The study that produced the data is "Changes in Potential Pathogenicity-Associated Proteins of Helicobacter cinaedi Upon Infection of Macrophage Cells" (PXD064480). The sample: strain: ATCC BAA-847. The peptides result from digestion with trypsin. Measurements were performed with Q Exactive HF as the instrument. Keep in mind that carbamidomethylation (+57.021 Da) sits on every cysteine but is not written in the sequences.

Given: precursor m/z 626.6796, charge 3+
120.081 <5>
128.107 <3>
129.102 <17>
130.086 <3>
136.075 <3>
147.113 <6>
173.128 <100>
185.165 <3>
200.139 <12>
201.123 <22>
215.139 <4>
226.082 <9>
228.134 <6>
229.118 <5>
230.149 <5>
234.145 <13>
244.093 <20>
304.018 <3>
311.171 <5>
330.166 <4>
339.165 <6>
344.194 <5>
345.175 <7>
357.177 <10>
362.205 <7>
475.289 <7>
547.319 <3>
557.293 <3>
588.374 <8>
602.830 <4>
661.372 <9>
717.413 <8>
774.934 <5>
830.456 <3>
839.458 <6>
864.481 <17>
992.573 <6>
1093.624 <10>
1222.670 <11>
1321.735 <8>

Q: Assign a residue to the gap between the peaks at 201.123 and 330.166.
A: The difference is 129.043, which corresponds to glutamate (E), residue mass 129.043.

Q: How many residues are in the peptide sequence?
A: It has 16 residues.

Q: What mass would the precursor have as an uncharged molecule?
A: Subtract 1.00728 from the m/z and multiply the result by 3: 1877.017 Da.

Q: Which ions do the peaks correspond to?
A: 147.113 [y1 +K] | 234.145 [y2 +S] | 362.205 [y3 +Q] | 475.289 [y4 +L] | 588.374 [y5 +L] | 717.413 [y6 +E] | 864.481 [y7 +F] | 992.573 [y8 +K] | 1093.624 [y9 +T] | 547.319 [y9++] | 1222.670 [y10 +E] | 1321.735 [y11 +V] | 661.372 [y11++] | 774.934 [y13++ +NI] | 839.458 [y14++ +E] | 201.123 [b2 +SL] | 330.166 [b3 +E] | 557.293 [b5 +NI] | 129.102 [y1-H2O] | 130.086 [y1-NH3] | 344.194 [y3-H2O] | 345.175 [y3-NH3] | 602.830 [y10-H2O++] | 830.456 [y14-H2O++] | 173.128 [a2] | 200.139 [int(NI-CO)] | 226.082 [int(EN-H2O)] | 228.134 [int(NI)] | 229.118 [int(VE)] | 230.149 [int(TK)] | 244.093 [int(EN)] | 339.165 [int(LEN-H2O)] | 357.177 [int(LEN)] | 120.081 [Imm-F]

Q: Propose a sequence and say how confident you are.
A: SLENIVETKFELLQSK (prob. 0.99)

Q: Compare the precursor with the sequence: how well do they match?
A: theoretical_mz=626.6788; error=+1.3 ppm.